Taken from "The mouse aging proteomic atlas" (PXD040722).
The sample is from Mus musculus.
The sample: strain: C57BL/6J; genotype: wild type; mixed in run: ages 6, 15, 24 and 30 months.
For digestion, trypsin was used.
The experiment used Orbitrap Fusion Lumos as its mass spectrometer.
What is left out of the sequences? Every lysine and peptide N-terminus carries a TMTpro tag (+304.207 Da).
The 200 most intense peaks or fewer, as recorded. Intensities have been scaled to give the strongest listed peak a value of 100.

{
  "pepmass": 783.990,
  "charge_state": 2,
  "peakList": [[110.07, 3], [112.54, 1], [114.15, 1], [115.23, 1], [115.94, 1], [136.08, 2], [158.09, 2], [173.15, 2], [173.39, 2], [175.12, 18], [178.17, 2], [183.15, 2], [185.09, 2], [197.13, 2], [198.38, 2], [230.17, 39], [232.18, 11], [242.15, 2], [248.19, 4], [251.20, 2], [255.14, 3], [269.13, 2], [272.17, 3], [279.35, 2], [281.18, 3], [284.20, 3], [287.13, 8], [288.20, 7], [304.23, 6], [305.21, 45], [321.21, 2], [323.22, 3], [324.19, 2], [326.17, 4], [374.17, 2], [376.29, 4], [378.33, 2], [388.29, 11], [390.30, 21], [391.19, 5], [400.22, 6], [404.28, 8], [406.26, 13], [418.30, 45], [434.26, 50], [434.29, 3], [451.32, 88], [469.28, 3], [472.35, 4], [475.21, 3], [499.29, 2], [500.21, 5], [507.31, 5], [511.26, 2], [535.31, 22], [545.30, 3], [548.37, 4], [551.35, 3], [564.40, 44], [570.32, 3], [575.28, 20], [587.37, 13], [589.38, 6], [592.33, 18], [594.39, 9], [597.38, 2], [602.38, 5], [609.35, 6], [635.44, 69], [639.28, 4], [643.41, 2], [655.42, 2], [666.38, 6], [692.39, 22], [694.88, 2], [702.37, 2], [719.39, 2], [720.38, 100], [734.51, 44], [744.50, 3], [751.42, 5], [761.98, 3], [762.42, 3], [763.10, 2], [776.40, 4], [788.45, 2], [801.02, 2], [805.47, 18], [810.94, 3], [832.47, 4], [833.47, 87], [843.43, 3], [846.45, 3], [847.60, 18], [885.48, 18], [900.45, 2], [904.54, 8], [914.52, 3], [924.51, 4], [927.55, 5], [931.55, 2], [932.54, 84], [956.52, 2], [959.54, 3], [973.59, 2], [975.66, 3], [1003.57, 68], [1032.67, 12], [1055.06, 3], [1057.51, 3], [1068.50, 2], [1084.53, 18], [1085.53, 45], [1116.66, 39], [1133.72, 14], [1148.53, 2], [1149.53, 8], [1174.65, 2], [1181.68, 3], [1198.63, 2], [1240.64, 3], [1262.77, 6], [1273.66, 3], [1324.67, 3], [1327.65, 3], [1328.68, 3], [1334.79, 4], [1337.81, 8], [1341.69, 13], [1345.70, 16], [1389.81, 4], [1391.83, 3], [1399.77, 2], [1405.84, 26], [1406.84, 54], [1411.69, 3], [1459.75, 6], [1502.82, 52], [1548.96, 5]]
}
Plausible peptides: {"ETGQIVAIK": "confident"}
Modifications: only the fixed ones
Elemental formula: C58[13C]14H125N13[15N]4O20
Monoisotopic mass: 1565.9638 Da
Explained intensity: 55%
Source protein: Serine/threonine-protein kinase 4 (Stk4, Q9JI11)
Residues: 51-59
Precursor neutral mass: 1565.965 Da
Order not shown by the fragments: none
Assigned peaks:
242.15: internal QI
269.13: internal TGQ-H2O
284.20: internal IVA
287.13: internal TGQ
305.21: cleaved tag
400.22: internal TGQI
406.26: a1
434.26: b1
434.29: y1-NH3
451.32: y1
507.31: a2
535.31: b2
564.40: y2
592.33: b3
635.44: y3
692.39: a4
702.37: b4-H2O
720.38: b4
734.51: y4
805.47: a5
833.47: b5
847.60: y5
904.54: a6
914.52: b6-H2O
932.54: b6
975.66: y6
1003.57: b7
1032.67: y7
1116.66: b8
1133.72: y8